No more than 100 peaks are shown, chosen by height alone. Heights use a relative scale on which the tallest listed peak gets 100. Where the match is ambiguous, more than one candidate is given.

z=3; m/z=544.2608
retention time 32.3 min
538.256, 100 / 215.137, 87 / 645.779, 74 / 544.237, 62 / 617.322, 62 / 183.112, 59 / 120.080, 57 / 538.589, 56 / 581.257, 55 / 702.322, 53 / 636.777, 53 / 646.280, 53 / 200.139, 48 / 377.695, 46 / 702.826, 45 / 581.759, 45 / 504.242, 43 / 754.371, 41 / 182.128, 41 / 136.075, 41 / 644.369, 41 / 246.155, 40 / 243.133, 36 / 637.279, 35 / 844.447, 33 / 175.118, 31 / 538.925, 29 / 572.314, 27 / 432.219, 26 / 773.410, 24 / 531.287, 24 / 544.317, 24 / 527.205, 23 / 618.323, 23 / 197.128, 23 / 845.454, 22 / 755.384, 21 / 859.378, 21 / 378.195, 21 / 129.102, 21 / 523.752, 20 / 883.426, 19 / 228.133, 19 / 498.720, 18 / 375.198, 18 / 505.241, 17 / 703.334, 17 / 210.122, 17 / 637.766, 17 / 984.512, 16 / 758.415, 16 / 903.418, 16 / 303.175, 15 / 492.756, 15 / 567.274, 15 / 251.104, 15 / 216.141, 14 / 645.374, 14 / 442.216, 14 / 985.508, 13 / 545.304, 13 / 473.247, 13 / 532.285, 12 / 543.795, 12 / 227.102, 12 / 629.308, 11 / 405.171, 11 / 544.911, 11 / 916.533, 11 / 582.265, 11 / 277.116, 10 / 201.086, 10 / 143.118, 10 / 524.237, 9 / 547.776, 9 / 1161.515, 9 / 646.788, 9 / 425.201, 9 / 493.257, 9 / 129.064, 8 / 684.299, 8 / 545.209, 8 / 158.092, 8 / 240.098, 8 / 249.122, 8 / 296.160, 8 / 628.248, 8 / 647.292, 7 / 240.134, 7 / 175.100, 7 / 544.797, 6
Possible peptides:
1. QVIEDYEHLEEAR	very strong
Elemental formula: C70H107N19O26; Calculated mass: 1629.7635 Da; Mass error: -1.8 ppm; Explained intensity: 60%; Bond coverage: 11 of 12; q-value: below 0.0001; Protein: Pre-mRNA-splicing factor SLU7 (sluh-7, Q21278); Taxon: Caenorhabditis elegans; Order not fixed by the main ion series: Q1-V2
Identified fragments:
- 175.118: y1+
- 246.155: y2+
- 375.198: y3+
- 504.242: y4+
- 617.322: y5+
- 754.371: y6+
- 377.695: y6++
- 883.426: y7+
- 442.216: y7++
- 523.752: y8++
- 1161.515: y9+
- 581.257: y9++
- 645.779: y10++
- 702.322: y11++
- 228.133: b2+
- 158.092: y1-NH3+
- 636.777: y10-H2O++
- 210.122: b2-H2O+
- 567.274: b5-H2O+
- 859.378: b7-H2O+
- 498.720: b8-H2O++
- 684.299: b11-H2O++
- 200.139: a2+
- 538.256: precursor-H2O+++
- 201.086: internal EA
- 215.137: internal IE-CO
- 243.133: internal IE
- 136.075: Imm-Y
- 216.141: internal IE-CO 13C
- 378.195: y6++ 13C
- 505.241: y4+ 13C
- 538.589: precursor-H2O+++ 13C
- 538.925: precursor-H2O+++ 13C2
- 581.759: y9++ 13C
- 582.265: y9++ 13C2
- 618.323: y5+ 13C
- 637.279: y10-H2O++ 13C
- 646.280: y10++ 13C
- 702.826: y11++ 13C
- 703.334: y11++ 13C2

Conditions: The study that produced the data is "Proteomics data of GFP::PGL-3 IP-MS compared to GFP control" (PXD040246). The origin of the sample is Caenorhabditis elegans. Conditions of this sample: material: embryos; treatment: heat stress (26 °C); extract: GFP-Trap immunoprecipitation. Protease for the digest: trypsin. Acquired on Orbitrap Exploris 480 with HCD.